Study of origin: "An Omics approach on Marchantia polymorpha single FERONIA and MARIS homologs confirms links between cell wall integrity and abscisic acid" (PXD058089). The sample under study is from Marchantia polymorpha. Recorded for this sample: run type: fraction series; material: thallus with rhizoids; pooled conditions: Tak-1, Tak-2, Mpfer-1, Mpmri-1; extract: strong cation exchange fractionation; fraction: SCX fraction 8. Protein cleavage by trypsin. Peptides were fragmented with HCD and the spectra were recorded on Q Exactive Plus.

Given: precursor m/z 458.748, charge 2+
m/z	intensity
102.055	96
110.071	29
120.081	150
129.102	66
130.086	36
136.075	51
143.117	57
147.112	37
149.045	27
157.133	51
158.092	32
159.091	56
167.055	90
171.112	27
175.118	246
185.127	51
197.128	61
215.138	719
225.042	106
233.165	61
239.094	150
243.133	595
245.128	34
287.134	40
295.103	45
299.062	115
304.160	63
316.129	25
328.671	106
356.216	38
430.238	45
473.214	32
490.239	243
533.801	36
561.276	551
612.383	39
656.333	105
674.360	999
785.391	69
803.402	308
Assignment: LEIAWER
Match probability: 99%
Molecular formula: C42H65N11O12
Matched intensity: 74%
Bond coverage: 6 of 6
Observed mass: 915.481 Da
Peak annotations:
102.055	96	Imm-E
110.071	29	unknown
120.081	150	unknown
129.102	66	unknown
130.086	36	unknown
136.075	51	unknown
143.117	57	unknown
147.112	37	unknown
149.045	27	unknown
157.133	51	int(IA-CO)
158.092	32	y1-NH3+
159.091	56	Imm-W
167.055	90	unknown
171.112	27	unknown
175.118	246	y1+
185.127	51	int(IA)
197.128	61	unknown
215.138	719	a2+
225.042	106	unknown
233.165	61	unknown
239.094	150	unknown
243.133	595	b2+
245.128	34	unknown
287.134	40	y2-NH3+
295.103	45	unknown
299.062	115	unknown
304.160	63	y2+
316.129	25	int(WE)
328.671	106	unknown
356.216	38	b3+
430.238	45	unknown
473.214	32	y3-NH3+
490.239	243	y3+
533.801	36	unknown
561.276	551	y4+
612.383	39	unknown
656.333	105	unknown
674.360	999	y5+
785.391	69	y6-H2O+
803.402	308	y6+